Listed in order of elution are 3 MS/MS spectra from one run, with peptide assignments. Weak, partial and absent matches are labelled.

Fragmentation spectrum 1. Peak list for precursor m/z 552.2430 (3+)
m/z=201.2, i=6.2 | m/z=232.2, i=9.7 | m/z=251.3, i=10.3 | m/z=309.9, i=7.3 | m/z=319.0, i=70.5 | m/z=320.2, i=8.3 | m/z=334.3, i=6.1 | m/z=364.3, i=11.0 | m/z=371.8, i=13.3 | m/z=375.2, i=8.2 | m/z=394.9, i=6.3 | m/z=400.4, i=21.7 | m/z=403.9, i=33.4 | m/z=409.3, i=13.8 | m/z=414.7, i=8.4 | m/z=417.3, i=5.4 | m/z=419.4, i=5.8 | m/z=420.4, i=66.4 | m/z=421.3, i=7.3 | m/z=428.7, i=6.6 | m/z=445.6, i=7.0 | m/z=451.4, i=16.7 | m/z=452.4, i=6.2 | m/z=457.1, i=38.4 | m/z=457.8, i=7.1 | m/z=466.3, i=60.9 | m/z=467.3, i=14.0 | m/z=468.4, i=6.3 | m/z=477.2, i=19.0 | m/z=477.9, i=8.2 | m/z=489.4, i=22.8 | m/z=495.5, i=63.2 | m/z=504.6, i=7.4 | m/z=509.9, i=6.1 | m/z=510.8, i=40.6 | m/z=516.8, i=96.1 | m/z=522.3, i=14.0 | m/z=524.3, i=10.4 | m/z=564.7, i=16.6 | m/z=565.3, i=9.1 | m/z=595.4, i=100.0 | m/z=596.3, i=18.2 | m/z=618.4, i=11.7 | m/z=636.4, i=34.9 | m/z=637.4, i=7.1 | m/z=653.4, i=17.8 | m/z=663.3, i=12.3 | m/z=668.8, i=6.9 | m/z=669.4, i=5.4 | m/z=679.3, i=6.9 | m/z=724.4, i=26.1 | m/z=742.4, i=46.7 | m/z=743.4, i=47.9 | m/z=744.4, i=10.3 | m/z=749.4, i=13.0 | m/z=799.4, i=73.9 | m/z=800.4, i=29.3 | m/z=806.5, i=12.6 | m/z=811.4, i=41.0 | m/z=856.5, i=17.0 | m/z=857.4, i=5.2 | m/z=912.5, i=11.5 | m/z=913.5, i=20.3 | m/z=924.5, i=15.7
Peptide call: (itraq8)-DC(cam)M(diox)LGM(ox)EFSGR
How sure: probable
Other possibilities: n/a
Mods: an iTRAQ 8-plex tag on the N-terminus, carbamidomethylation on C2, dioxidation on M3 and oxidation on M6
Precursor error: -1.9 ppm
Observed mass: 1653.707 Da
Annotated peaks:
m/z=201.2, i=6.2, annotation=unassigned | m/z=232.2, i=9.7, annotation=y2 | m/z=251.3, i=10.3, annotation=unassigned | m/z=309.9, i=7.3, annotation=unassigned | m/z=319.0, i=70.5, annotation=unassigned | m/z=320.2, i=8.3, annotation=unassigned | m/z=334.3, i=6.1, annotation=unassigned | m/z=364.3, i=11.0, annotation=unassigned | m/z=371.8, i=13.3, annotation=y6^2 | m/z=375.2, i=8.2, annotation=unassigned | m/z=394.9, i=6.3, annotation=unassigned | m/z=400.4, i=21.7, annotation=y7^2 | m/z=403.9, i=33.4, annotation=unassigned | m/z=409.3, i=13.8, annotation=unassigned | m/z=414.7, i=8.4, annotation=unassigned | m/z=417.3, i=5.4, annotation=unassigned | m/z=419.4, i=5.8, annotation=unassigned | m/z=420.4, i=66.4, annotation=b1 | m/z=421.3, i=7.3, annotation=b1 13C | m/z=428.7, i=6.6, annotation=unassigned | m/z=445.6, i=7.0, annotation=unassigned | m/z=451.4, i=16.7, annotation=unassigned | m/z=452.4, i=6.2, annotation=unassigned | m/z=457.1, i=38.4, annotation=y8^2 or b5^2 | m/z=457.8, i=7.1, annotation=unassigned | m/z=466.3, i=60.9, annotation=y4 | m/z=467.3, i=14.0, annotation=y4 13C | m/z=468.4, i=6.3, annotation=unassigned | m/z=477.2, i=19.0, annotation=unassigned | m/z=477.9, i=8.2, annotation=unassigned | m/z=489.4, i=22.8, annotation=unassigned | m/z=495.5, i=63.2, annotation=unassigned | m/z=504.6, i=7.4, annotation=unassigned | m/z=509.9, i=6.1, annotation=unassigned | m/z=510.8, i=40.6, annotation=unassigned | m/z=516.8, i=96.1, annotation=unassigned | m/z=522.3, i=14.0, annotation=unassigned | m/z=524.3, i=10.4, annotation=unassigned | m/z=564.7, i=16.6, annotation=unassigned | m/z=565.3, i=9.1, annotation=unassigned | m/z=595.4, i=100.0, annotation=y5 or b7^2 | m/z=596.3, i=18.2, annotation=unassigned | m/z=618.4, i=11.7, annotation=y10^2 | m/z=636.4, i=34.9, annotation=unassigned | m/z=637.4, i=7.1, annotation=unassigned | m/z=653.4, i=17.8, annotation=unassigned | m/z=663.3, i=12.3, annotation=unassigned | m/z=668.8, i=6.9, annotation=b8^2 | m/z=669.4, i=5.4, annotation=unassigned | m/z=679.3, i=6.9, annotation=unassigned | m/z=724.4, i=26.1, annotation=unassigned | m/z=742.4, i=46.7, annotation=y6 | m/z=743.4, i=47.9, annotation=b3 | m/z=744.4, i=10.3, annotation=b3 13C | m/z=749.4, i=13.0, annotation=unassigned | m/z=799.4, i=73.9, annotation=y7 | m/z=800.4, i=29.3, annotation=y7 13C | m/z=806.5, i=12.6, annotation=unassigned | m/z=811.4, i=41.0, annotation=unassigned | m/z=856.5, i=17.0, annotation=b4 | m/z=857.4, i=5.2, annotation=b4 13C | m/z=912.5, i=11.5, annotation=y8 | m/z=913.5, i=20.3, annotation=b5 | m/z=924.5, i=15.7, annotation=unassigned

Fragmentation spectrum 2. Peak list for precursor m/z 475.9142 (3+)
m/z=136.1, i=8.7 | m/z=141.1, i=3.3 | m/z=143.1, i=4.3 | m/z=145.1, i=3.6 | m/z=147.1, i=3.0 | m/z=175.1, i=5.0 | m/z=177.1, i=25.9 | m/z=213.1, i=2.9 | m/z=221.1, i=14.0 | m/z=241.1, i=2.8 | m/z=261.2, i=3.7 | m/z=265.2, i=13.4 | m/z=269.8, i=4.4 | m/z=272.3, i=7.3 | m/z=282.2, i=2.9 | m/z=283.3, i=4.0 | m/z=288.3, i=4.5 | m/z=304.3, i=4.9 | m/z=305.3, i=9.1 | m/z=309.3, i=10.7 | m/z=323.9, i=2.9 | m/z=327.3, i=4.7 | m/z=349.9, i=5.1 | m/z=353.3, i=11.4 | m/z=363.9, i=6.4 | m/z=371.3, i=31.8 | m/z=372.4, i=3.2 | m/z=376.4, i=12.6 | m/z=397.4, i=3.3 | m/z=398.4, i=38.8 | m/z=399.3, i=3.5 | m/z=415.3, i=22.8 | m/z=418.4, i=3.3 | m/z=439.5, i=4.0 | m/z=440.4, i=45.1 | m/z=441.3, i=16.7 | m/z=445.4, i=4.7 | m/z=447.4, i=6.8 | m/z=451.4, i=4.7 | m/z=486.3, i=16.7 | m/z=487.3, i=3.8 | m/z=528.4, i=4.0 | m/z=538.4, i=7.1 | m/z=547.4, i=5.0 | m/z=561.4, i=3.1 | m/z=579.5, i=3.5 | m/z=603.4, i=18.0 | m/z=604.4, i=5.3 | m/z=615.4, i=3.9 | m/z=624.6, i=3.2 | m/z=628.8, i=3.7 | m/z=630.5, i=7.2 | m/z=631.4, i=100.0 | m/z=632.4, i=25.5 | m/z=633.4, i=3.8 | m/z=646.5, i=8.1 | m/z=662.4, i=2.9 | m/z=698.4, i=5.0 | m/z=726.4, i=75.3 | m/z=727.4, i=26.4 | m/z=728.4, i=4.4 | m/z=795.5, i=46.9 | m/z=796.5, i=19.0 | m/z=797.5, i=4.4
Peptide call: (itraq8)-YYPT(-h2o)EDVPR
How sure: possible
Other possibilities: (itraq8)-YYPTE(-h2o)DVPR (unlikely); (itraq8)-YYPTED(-h2o)VPR (unlikely)
The doubt is over which residue is modified.
Observed mass: 1424.721 Da
Annotated peaks under the best match:
m/z=136.1, i=8.7, annotation=imm. Y | m/z=141.1, i=3.3, annotation=unassigned | m/z=143.1, i=4.3, annotation=unassigned | m/z=145.1, i=3.6, annotation=unassigned | m/z=147.1, i=3.0, annotation=unassigned | m/z=175.1, i=5.0, annotation=y1 | m/z=177.1, i=25.9, annotation=unassigned | m/z=213.1, i=2.9, annotation=unassigned | m/z=221.1, i=14.0, annotation=unassigned | m/z=241.1, i=2.8, annotation=unassigned | m/z=261.2, i=3.7, annotation=unassigned | m/z=265.2, i=13.4, annotation=unassigned | m/z=269.8, i=4.4, annotation=unassigned | m/z=272.3, i=7.3, annotation=y2 | m/z=282.2, i=2.9, annotation=unassigned | m/z=283.3, i=4.0, annotation=unassigned | m/z=288.3, i=4.5, annotation=unassigned | m/z=304.3, i=4.9, annotation=unassigned | m/z=305.3, i=9.1, annotation=unassigned | m/z=309.3, i=10.7, annotation=unassigned | m/z=323.9, i=2.9, annotation=unassigned | m/z=327.3, i=4.7, annotation=unassigned | m/z=349.9, i=5.1, annotation=y6^2 | m/z=353.3, i=11.4, annotation=y3-H2O | m/z=363.9, i=6.4, annotation=unassigned | m/z=371.3, i=31.8, annotation=y3 | m/z=372.4, i=3.2, annotation=y3 13C | m/z=376.4, i=12.6, annotation=unassigned | m/z=397.4, i=3.3, annotation=unassigned | m/z=398.4, i=38.8, annotation=y7^2 | m/z=399.3, i=3.5, annotation=unassigned | m/z=415.3, i=22.8, annotation=unassigned | m/z=418.4, i=3.3, annotation=unassigned | m/z=439.5, i=4.0, annotation=unassigned | m/z=440.4, i=45.1, annotation=a1 | m/z=441.3, i=16.7, annotation=unassigned | m/z=445.4, i=4.7, annotation=unassigned | m/z=447.4, i=6.8, annotation=unassigned | m/z=451.4, i=4.7, annotation=unassigned | m/z=486.3, i=16.7, annotation=y4 | m/z=487.3, i=3.8, annotation=y4 13C | m/z=528.4, i=4.0, annotation=unassigned | m/z=538.4, i=7.1, annotation=unassigned | m/z=547.4, i=5.0, annotation=unassigned | m/z=561.4, i=3.1, annotation=unassigned | m/z=579.5, i=3.5, annotation=unassigned | m/z=603.4, i=18.0, annotation=a2 | m/z=604.4, i=5.3, annotation=unassigned | m/z=615.4, i=3.9, annotation=y5 | m/z=624.6, i=3.2, annotation=unassigned | m/z=628.8, i=3.7, annotation=unassigned | m/z=630.5, i=7.2, annotation=unassigned | m/z=631.4, i=100.0, annotation=b2 | m/z=632.4, i=25.5, annotation=b2 13C | m/z=633.4, i=3.8, annotation=unassigned | m/z=646.5, i=8.1, annotation=unassigned | m/z=662.4, i=2.9, annotation=unassigned | m/z=698.4, i=5.0, annotation=y6 | m/z=726.4, i=75.3, annotation=unassigned | m/z=727.4, i=26.4, annotation=unassigned | m/z=728.4, i=4.4, annotation=unassigned | m/z=795.5, i=46.9, annotation=y7 | m/z=796.5, i=19.0, annotation=y7 13C | m/z=797.5, i=4.4, annotation=unassigned

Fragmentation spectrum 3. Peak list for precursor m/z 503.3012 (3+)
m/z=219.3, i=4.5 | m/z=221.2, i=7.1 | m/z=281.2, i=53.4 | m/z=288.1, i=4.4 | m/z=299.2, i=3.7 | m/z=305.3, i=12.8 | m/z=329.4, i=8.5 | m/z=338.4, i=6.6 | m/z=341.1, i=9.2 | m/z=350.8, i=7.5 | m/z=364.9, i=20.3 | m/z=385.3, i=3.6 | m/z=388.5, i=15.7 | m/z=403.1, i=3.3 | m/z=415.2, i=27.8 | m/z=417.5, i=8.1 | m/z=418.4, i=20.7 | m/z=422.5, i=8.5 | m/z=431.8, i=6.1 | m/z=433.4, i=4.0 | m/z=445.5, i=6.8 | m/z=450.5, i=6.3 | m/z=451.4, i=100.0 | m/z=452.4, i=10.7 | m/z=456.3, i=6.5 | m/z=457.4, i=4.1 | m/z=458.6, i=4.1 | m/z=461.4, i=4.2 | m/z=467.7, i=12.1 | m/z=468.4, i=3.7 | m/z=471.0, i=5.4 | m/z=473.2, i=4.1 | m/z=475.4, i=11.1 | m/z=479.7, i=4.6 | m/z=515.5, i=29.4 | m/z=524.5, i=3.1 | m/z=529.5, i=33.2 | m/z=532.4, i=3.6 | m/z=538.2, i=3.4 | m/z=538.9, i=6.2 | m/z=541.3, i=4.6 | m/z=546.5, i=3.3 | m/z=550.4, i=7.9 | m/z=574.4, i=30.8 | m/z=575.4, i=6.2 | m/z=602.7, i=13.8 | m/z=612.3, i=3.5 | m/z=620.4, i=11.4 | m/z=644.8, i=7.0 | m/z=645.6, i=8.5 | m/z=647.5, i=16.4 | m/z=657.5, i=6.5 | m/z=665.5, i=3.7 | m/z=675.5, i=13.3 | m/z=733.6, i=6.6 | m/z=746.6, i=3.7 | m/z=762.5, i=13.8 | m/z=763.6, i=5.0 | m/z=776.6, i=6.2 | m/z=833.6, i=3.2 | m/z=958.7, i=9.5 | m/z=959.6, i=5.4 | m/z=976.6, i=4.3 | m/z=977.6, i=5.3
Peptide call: (itraq8)-LGVTAD(-h2o)DVK(itraq8)
How sure: possible
Other possibilities: (itraq8)-LGVTADD(-h2o)VK(itraq8) (unlikely)
The doubt is over which residue is modified.
Observed mass: 1506.882 Da
Annotated peaks under the best match:
m/z=219.3, i=4.5, annotation=unassigned | m/z=221.2, i=7.1, annotation=unassigned | m/z=281.2, i=53.4, annotation=unassigned | m/z=288.1, i=4.4, annotation=unassigned | m/z=299.2, i=3.7, annotation=unassigned | m/z=305.3, i=12.8, annotation=unassigned | m/z=329.4, i=8.5, annotation=b4-H2O^2 | m/z=338.4, i=6.6, annotation=b4^2 | m/z=341.1, i=9.2, annotation=unassigned | m/z=350.8, i=7.5, annotation=unassigned | m/z=364.9, i=20.3, annotation=b5-H2O^2 | m/z=385.3, i=3.6, annotation=unassigned | m/z=388.5, i=15.7, annotation=unassigned | m/z=403.1, i=3.3, annotation=unassigned | m/z=415.2, i=27.8, annotation=unassigned | m/z=417.5, i=8.1, annotation=y5^2 | m/z=418.4, i=20.7, annotation=b1 | m/z=422.5, i=8.5, annotation=b6^2 | m/z=431.8, i=6.1, annotation=unassigned | m/z=433.4, i=4.0, annotation=y1-H2O | m/z=445.5, i=6.8, annotation=unassigned | m/z=450.5, i=6.3, annotation=unassigned | m/z=451.4, i=100.0, annotation=y1 | m/z=452.4, i=10.7, annotation=y1 13C | m/z=456.3, i=6.5, annotation=unassigned | m/z=457.4, i=4.1, annotation=unassigned | m/z=458.6, i=4.1, annotation=unassigned | m/z=461.4, i=4.2, annotation=unassigned | m/z=467.7, i=12.1, annotation=unassigned | m/z=468.4, i=3.7, annotation=unassigned | m/z=471.0, i=5.4, annotation=unassigned | m/z=473.2, i=4.1, annotation=unassigned | m/z=475.4, i=11.1, annotation=b2 | m/z=479.7, i=4.6, annotation=unassigned | m/z=515.5, i=29.4, annotation=unassigned | m/z=524.5, i=3.1, annotation=unassigned | m/z=529.5, i=33.2, annotation=b8^2 | m/z=532.4, i=3.6, annotation=unassigned | m/z=538.2, i=3.4, annotation=unassigned | m/z=538.9, i=6.2, annotation=unassigned | m/z=541.3, i=4.6, annotation=unassigned | m/z=546.5, i=3.3, annotation=a3 | m/z=550.4, i=7.9, annotation=y2 | m/z=574.4, i=30.8, annotation=b3 | m/z=575.4, i=6.2, annotation=b3 13C | m/z=602.7, i=13.8, annotation=unassigned | m/z=612.3, i=3.5, annotation=unassigned | m/z=620.4, i=11.4, annotation=unassigned | m/z=644.8, i=7.0, annotation=unassigned | m/z=645.6, i=8.5, annotation=unassigned | m/z=647.5, i=16.4, annotation=y3-H2O | m/z=657.5, i=6.5, annotation=b4-H2O | m/z=665.5, i=3.7, annotation=y3 | m/z=675.5, i=13.3, annotation=b4 | m/z=733.6, i=6.6, annotation=unassigned | m/z=746.6, i=3.7, annotation=b5 | m/z=762.5, i=13.8, annotation=y4 | m/z=763.6, i=5.0, annotation=y4 13C | m/z=776.6, i=6.2, annotation=unassigned | m/z=833.6, i=3.2, annotation=y5 | m/z=958.7, i=9.5, annotation=b7 | m/z=959.6, i=5.4, annotation=b7 13C | m/z=976.6, i=4.3, annotation=unassigned | m/z=977.6, i=5.3, annotation=unassigned

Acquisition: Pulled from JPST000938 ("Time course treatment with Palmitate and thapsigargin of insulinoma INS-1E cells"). This sample is of Rattus rattus origin. Experimental condition: material: INS-1E insulinoma cells; strain: INS-1E. The proteins had been digested by trypsin. These are CID spectra acquired on LTQ Orbitrap Velos. MS2 resolution: low (0.5 m/z tolerance).